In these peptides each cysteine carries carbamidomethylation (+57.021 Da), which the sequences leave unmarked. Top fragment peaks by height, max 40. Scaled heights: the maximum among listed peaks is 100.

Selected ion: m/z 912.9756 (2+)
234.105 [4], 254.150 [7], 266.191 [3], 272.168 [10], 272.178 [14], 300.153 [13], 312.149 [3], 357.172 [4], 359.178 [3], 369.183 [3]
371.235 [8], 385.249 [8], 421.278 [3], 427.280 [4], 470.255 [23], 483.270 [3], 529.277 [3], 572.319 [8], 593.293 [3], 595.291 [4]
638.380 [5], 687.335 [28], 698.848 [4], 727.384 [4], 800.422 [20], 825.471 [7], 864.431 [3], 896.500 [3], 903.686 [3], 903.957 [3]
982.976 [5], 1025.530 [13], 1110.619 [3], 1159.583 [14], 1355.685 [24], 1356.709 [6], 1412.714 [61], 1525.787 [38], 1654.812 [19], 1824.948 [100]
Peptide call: GIEIGPVDMLIDSNVPR
Match probability: 99%
Elemental formula: C79H133N21O26S
Intensity explained: 78%
Bonds covered: 10 of 16
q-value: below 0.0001
From protein: Galactokinase (Amuc_0969, B2UQR6)
Location: 111-127
Precursor neutral mass: 1823.937 Da
Residues the ladder does not order: G1-I2, P6-V7, D8-L10, S13-N14, P16-R17
Assigned peaks: 272.168 -> y2 | 371.235 -> y3 | 572.319 -> y5 | 687.335 -> y6 | 800.422 -> y7 | 1159.583 -> y10 | 1355.685 -> y12 | 1412.714 -> y13 | 1525.787 -> y14 | 1654.812 -> y15 | 300.153 -> b3 | 470.255 -> b5 | 1025.530 -> b10 | 903.957 -> precursor-H2O++ | 1824.948 -> precursor | 254.150 -> internal GPV

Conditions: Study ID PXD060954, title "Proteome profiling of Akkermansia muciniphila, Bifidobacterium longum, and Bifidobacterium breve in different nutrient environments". Biological source: Akkermansia muciniphila ATCC BAA-835. Sample conditions: strain: ATCC BAA-835; treatment: monoculture; medium: BHI base medium; material: cell pellet; time: 24 h. For digestion, trypsin was used. Which instrument? timsTOF Pro.